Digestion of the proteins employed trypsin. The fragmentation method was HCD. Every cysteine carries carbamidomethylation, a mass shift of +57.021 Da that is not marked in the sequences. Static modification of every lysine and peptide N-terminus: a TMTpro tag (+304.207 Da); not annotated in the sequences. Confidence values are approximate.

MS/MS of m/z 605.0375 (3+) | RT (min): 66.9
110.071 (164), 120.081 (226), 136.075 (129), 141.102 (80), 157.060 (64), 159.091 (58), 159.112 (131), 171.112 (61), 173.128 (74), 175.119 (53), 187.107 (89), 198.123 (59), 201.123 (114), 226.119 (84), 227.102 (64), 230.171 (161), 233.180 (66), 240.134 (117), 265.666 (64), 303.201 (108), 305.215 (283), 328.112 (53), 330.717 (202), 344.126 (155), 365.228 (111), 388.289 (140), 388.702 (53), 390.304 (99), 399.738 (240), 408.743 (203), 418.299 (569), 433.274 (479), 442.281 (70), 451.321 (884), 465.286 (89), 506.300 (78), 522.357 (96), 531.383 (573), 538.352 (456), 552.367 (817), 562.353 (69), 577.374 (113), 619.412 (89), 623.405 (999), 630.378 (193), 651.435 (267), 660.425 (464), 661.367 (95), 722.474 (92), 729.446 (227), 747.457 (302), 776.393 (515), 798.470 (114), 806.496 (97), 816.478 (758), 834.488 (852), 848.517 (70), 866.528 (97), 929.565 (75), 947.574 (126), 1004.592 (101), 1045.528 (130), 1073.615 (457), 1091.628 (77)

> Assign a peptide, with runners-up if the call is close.
LIESSLGSVATK
Estimated confidence: very strong

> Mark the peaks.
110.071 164 unknown
120.081 226 unknown
136.075 129 unknown
141.102 80 unknown
157.060 64 unknown
159.091 58 unknown
159.112 131 int. SV-CO
171.112 61 int. LG
173.128 74 int. SL-CO
175.119 53 unknown
187.107 89 int. SV
198.123 59 unknown
201.123 114 int. SL
226.119 84 unknown
227.102 64 unknown
230.171 161 unknown
233.180 66 unknown
240.134 117 unknown
265.666 64 unknown
303.201 108 y3-H2O^2
305.215 283 cleaved tag
328.112 53 unknown
330.717 202 unknown
344.126 155 unknown
365.228 111 unknown
388.289 140 unknown
388.702 53 unknown
390.304 99 a1
399.738 240 unknown
408.743 203 unknown
418.299 569 b1
433.274 479 unknown
442.281 70 unknown
451.321 884 y1
465.286 89 unknown
506.300 78 unknown
522.357 96 unknown
531.383 573 b2
538.352 456 unknown
552.367 817 y2
562.353 69 unknown
577.374 113 unknown
619.412 89 unknown
623.405 999 y3
630.378 193 unknown
651.435 267 unknown
660.425 464 b3
661.367 95 unknown
722.474 92 y4
729.446 227 b4-H2O
747.457 302 b4
776.393 515 unknown
798.470 114 unknown
806.496 97 a5
816.478 758 b5-H2O
834.488 852 b5
848.517 70 y6-H2O
866.528 97 y6
929.565 75 b6-H2O
947.574 126 b6
1004.592 101 b7
1045.528 130 unknown
1073.615 457 b8-H2O
1091.628 77 b8

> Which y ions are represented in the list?
y1, y2, y3, y4 and y6.